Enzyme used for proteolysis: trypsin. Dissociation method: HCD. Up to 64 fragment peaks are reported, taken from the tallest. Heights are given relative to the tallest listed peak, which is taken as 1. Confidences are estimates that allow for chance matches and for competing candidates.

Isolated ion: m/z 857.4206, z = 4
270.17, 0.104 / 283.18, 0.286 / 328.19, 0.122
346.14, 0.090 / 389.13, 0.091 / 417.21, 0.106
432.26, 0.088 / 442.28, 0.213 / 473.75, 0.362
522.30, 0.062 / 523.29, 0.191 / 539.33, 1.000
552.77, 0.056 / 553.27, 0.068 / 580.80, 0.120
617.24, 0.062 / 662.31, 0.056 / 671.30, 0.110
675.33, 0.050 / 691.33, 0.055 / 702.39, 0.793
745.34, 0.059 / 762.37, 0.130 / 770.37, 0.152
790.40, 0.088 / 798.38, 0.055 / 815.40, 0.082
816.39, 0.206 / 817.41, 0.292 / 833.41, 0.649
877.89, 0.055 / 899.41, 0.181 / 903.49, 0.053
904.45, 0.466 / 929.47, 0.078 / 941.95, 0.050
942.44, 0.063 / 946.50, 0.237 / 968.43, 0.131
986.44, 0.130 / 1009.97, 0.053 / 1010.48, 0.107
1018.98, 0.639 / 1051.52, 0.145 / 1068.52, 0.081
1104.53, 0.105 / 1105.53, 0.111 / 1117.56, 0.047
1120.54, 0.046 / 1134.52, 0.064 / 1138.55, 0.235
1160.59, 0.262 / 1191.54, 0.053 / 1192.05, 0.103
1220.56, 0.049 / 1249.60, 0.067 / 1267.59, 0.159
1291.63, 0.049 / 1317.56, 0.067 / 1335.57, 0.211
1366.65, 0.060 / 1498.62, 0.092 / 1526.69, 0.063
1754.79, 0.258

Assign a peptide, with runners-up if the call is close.
#1 (carb)-FLKSGDAAIVDMVPGKPMC(cam)VESFSDYPPLGR [99%]

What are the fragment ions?
  442.28 y4
  539.33 y5
  270.17 y5++
  702.39 y6
  817.41 y7
  904.45 y8
  1051.52 y9
  1138.55 y10
  1267.59 y11
  1366.65 y12
  1526.69 y13
  1754.79 y15
  877.89 y15++
  941.95 y16++
  1018.98 y18++
  1068.52 y19++
  1191.54 y21++
  432.26 b3
  762.37 b7
  833.41 b8
  417.21 b8++
  946.50 b9
  473.75 b9++
  523.29 b10++
  1160.59 b11
  580.80 b11++
  1291.63 b12
  522.30 y5-NH3
  1120.54 y10-H2O
  1009.97 y18-H2O++
  815.40 b8-H2O
  816.39 b8-NH3
  929.47 b9-NH3
  283.18 int. PGK
  328.19 int. IVD
  346.14 int. VDM
  389.13 int. PMC(cam)
  617.24 int. PMC(cam)VE
  671.30 int. PGKPMC(cam)
  942.44 y16++ isotope
  1010.48 y18-H2O++ isotope
  1192.05 y21++ isotope

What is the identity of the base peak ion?
It is y5 at m/z 539.33: the last 5 residues (PPLGR), charge 1+.